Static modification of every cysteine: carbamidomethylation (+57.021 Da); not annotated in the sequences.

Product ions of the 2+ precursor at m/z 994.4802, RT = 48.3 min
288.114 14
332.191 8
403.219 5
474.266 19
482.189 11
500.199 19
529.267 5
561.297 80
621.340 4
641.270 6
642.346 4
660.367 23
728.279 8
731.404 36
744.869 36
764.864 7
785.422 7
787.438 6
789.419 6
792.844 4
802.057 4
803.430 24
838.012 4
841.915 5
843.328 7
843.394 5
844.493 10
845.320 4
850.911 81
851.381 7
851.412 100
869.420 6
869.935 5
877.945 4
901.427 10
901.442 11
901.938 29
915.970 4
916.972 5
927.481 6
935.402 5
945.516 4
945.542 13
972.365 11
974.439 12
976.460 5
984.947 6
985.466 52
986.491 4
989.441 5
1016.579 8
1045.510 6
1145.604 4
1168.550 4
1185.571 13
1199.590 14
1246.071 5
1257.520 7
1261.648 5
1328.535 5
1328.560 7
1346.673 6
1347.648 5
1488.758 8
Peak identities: {"332.191": "y3 +QGK", "474.266": "y5 +AA", "561.297": "y6 +S", "660.367": "y7 +V", "731.404": "y8 +A", "844.493": "y9 +L", "945.542": "y10 +T", "1016.579": "y11 +A", "1145.604": "y12 +E", "1488.758": "y15 +PMD", "744.869": "y15++", "850.911": "y17++ +PD", "901.442": "y18++ +T", "288.114": "b3 +GET", "500.199": "b5 +PD", "728.279": "b7 +PM", "843.328": "b8 +D", "972.365": "b9 +E", "1257.520": "b12 +ATL", "1328.560": "b13 +A", "642.346": "y7-H2O", "841.915": "y17-H2O++", "482.189": "b5-H2O", "985.466": "parent-H2O++", "851.412": "y17++ iso1"}
Assignment: GETPDPMDEATLAVSAAQGK, probability 0.90
Calculated monoisotopic mass: 1986.9204 Da | Matched intensity: 68% | Backbone bonds with an ion: 13 of 19 | Protein match: Crotonobetainyl-CoA reductase (NEF87_003131, A0ABY6HW85) | Observed mass: 1986.946 Da

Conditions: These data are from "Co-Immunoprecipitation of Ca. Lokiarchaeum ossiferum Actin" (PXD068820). Organism(s): Candidatus Lokiarchaeum ossiferum. Protein digestion was performed with trypsin. Acquired on timsTOF HT.